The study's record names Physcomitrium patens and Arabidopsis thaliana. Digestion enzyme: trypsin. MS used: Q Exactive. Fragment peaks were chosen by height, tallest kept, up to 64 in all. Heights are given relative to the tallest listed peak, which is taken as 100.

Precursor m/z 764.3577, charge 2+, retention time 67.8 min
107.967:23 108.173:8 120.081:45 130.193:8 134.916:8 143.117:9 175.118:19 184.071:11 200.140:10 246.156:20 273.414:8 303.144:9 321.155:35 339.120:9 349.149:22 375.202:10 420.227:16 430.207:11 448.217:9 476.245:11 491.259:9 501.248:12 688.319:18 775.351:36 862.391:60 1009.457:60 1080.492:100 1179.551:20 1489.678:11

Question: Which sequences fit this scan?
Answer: GSGFVAFSSPDEATR (prob. 99%)

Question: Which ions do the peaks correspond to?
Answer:
mz,ion
1080.49,y10
1009.46,y9
862.39,y8
120.08,immonium F
775.35,y7
321.16,a4
349.15,b4
1179.55,y11
175.12,y1
688.32,y6
501.25,b6-H2O
476.25,y4
430.21,b5-H2O
184.07,b3-H2O
375.20,internal-GFVA
448.22,b5

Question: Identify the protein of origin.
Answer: Polyadenylate-binding protein (LOC112291280, A9SVZ7, Physcomitrium patens), residues 347 to 361; the same sequence is also encoded elsewhere (other genes: 1).

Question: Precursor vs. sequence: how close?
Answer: m/z calculated: 764.3573. Resulting error: +0.5 ppm.